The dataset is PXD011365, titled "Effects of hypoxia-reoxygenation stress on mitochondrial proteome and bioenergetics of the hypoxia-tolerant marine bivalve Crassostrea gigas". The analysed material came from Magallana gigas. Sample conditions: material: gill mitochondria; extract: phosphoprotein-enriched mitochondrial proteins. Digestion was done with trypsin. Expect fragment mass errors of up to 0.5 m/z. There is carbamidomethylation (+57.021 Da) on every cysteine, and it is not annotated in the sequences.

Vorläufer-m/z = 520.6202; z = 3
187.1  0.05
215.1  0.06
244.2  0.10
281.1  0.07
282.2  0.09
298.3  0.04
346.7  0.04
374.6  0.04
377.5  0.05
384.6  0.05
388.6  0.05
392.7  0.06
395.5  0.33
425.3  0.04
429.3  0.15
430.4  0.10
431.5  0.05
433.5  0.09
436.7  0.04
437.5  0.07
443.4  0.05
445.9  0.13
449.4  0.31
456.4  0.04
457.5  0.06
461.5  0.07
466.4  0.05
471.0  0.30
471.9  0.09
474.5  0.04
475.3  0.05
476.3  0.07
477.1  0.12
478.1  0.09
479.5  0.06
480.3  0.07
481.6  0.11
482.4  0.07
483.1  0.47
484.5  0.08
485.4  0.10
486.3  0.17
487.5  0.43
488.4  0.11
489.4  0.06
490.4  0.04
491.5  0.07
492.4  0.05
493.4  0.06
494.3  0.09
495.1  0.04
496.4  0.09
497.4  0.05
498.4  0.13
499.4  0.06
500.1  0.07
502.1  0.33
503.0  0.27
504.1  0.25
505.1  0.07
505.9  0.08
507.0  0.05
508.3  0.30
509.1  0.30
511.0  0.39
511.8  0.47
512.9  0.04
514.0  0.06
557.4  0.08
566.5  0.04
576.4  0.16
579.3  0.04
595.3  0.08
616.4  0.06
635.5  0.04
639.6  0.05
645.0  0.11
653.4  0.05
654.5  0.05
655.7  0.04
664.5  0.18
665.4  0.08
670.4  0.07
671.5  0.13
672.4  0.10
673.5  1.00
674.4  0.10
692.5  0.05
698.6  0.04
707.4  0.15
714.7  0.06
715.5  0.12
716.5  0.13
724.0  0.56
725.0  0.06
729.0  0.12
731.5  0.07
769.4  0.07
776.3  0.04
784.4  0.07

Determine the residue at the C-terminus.
Lysine, K.

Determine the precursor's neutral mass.
Multiplying (m/z − 1.00728) by 3 gives a neutral mass of 1558.839 Da.

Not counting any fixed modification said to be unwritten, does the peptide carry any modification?
No.

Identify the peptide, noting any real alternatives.
1) ITGHMVHNLKPGQK - 99%

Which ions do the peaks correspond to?
a3 244.2
y4 429.3
b8²⁺ 445.9
y12³⁺ 449.4
y13³⁺ 483.1
b9²⁺ 502.1
y9²⁺ 511.0
y5 557.4
y10²⁺ 576.4
y11²⁺ 645.0
y6 670.4
y12²⁺ 673.5
b13²⁺ 707.4
y13²⁺ 724.0
b7 776.3
y7 784.4